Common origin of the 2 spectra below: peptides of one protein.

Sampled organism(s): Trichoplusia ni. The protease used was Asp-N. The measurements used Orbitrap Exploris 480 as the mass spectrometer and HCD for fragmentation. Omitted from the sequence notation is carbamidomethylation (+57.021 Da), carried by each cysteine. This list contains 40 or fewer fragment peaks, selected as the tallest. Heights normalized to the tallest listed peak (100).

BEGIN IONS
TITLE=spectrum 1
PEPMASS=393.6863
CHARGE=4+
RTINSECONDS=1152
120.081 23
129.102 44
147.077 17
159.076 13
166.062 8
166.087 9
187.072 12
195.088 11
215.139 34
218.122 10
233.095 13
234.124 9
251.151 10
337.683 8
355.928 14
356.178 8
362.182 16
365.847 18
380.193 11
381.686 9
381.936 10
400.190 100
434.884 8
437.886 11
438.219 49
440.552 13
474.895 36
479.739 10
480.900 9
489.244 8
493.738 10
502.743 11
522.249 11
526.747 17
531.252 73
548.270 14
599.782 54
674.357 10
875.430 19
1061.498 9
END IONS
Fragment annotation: y(2) 147.077, y(5) 489.244, y(7) 674.357, y(7)(2+) 337.683, y(10) 875.430, y(10)(2+) 438.219, y(11)(2+) 502.743, y(12) 1061.498, y(12)(2+) 531.252, y(13)(2+) 599.782, y(13)(3+) 400.190, y(14)(3+) 437.886, y(15)(3+) 480.900, y(11)-18(2+) 493.738, y(12)-18(2+) 522.249, a(2) 233.095, internal GE-28 159.076, internal GE 187.072, internal HG 195.088, internal LH 251.151, internal ELH-18 362.182, internal ELH 380.193
Likeliest peptide: MELHGEGGSGKRGEAG
Confidence: almost certain

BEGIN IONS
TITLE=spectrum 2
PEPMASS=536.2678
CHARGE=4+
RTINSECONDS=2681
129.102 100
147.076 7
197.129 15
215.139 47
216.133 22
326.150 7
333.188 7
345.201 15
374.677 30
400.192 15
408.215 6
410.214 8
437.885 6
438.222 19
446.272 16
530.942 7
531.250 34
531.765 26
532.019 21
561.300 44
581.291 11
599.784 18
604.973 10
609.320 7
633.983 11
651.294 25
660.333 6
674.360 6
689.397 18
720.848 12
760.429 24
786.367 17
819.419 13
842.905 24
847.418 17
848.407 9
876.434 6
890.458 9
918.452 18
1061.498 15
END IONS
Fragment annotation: y(2) 147.076, y(7) 674.360, y(10)(2+) 438.222, y(12) 1061.498, y(12)(2+) 531.250, y(13)(2+) 599.784, y(13)(3+) 400.192, y(14)(3+) 437.885, y(15)(2+) 720.848, y(16)(2+) 786.367, y(17)(2+) 842.905, y(18)(3+) 604.973, y(19)(3+) 633.983, a(2) 215.139, precursor-18(4+) 531.765, precursor-17(4+) 532.019
Likeliest peptide: EISKLMELHGEGGSGKRGEAG
Confidence: almost certain

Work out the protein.
Small ribosomal subunit protein eS1 (LOC113498677, A0A7E5W2S7).

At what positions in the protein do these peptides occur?
EISKLMELHGEGGSGKRGEAG (227-247), MELHGEGGSGKRGEAG (232-247).

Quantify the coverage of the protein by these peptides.
Covered: 21 of 264 residues = 8%.